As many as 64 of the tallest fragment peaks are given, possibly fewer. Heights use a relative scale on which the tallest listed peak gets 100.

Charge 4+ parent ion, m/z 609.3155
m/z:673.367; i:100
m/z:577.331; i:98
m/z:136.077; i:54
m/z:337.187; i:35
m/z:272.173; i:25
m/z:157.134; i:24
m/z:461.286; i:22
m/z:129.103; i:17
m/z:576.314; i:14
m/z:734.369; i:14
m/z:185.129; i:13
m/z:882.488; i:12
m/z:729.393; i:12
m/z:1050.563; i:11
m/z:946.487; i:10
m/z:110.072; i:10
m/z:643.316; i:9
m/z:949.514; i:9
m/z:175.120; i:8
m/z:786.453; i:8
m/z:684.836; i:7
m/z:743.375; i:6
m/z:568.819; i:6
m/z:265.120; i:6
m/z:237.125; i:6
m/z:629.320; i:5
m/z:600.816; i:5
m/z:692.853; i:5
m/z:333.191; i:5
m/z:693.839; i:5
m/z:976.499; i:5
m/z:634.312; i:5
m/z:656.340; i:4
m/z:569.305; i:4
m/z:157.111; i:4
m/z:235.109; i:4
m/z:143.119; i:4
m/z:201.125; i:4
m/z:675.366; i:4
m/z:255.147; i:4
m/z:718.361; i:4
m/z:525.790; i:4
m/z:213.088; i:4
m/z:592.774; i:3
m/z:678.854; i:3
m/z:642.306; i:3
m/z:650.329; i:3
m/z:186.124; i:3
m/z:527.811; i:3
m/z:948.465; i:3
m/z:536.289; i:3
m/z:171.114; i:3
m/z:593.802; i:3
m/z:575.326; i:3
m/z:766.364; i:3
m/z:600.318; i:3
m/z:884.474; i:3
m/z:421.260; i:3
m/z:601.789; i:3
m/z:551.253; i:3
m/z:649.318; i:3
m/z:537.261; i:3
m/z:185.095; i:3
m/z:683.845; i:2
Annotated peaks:
y1 +R	175.120
y3 +TG	333.191
y4 +K	461.286
y5 +D	576.314
y6 +P	673.367
y6++	337.187
y7 +I	786.453
y8 +Y	949.514
y9 +T	1050.563
y9++	525.790
y10++ +V	575.326
b2 +AI	185.129
b4 +VH	421.260
b5 +D	536.289
b6 +N	650.329
b12++	643.316
b13++ +V	692.853
b14++ +T	743.375
y1-H2O	157.111
y6-NH3	656.340
b12-H2O++	634.312
b13-H2O++	683.845
b14-H2O++	734.369
a2	157.134
internal-AV-CO	143.119
internal-AV	171.114
internal-PD-CO	185.095
internal-VT	201.125
internal-PD	213.088
internal-YA	235.109
internal-TY-CO	237.125
internal-TY	265.120
Imm-H	110.072
Imm-Y	136.077
Call: AIVHDNKDGTYAVTYIPDKTGR
Estimated confidence: near certain, 99%
Mods: none
Theoretical neutral mass: 2433.2288 Da
Precursor mass error: +1.7 ppm
Bonds covered: 13 of 21
Protein match: Filamin-B (FLNB, O75369)
Position in protein: 1566-1587
Stretches of unproven order: A1-I2, V3-H4, K7-A12, T20-G21

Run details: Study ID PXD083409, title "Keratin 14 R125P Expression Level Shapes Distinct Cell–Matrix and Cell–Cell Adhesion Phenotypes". Biological source: Homo sapiens. Sample details: material: integrin adhesion complexes from keratinocytes; time: 72 h culture; extract: DTBP-crosslinked integrin adhesion complex isolation, in-gel trypsin digestion. Digestion was done with trypsin. The measurements were made on Q Exactive HF.